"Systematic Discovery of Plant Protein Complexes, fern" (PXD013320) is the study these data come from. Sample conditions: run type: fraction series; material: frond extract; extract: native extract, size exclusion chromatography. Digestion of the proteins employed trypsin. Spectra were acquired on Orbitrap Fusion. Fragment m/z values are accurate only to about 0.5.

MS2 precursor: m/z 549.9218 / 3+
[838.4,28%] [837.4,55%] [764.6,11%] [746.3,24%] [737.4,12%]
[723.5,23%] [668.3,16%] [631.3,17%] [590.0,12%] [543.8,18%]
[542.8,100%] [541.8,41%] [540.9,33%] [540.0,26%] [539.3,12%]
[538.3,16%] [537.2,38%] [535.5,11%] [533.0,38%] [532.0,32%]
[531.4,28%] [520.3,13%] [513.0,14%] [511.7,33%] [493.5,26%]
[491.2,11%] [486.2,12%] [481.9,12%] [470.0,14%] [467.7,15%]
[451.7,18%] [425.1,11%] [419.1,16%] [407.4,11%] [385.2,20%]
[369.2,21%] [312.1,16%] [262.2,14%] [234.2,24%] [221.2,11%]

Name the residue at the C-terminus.
Arginine, i.e. R.

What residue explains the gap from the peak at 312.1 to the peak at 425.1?
The gap comes to 113.0. The residue that fits is leucine or isoleucine (L/I), residue mass 113.1.

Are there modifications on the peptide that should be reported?
No modification to report.

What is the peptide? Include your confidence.
- DDRPFDSFDQLHR, 99%

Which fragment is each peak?
312.1 → y2
369.2 → b3-H2O
425.1 → y3
451.7 → y7^2
481.9 → b8-H2O^2
511.7 → y12^3
631.3 → b5 or y10^2
668.3 → y5
737.4 → b12^2
746.3 → b6

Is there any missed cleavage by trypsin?
No missed cleavages.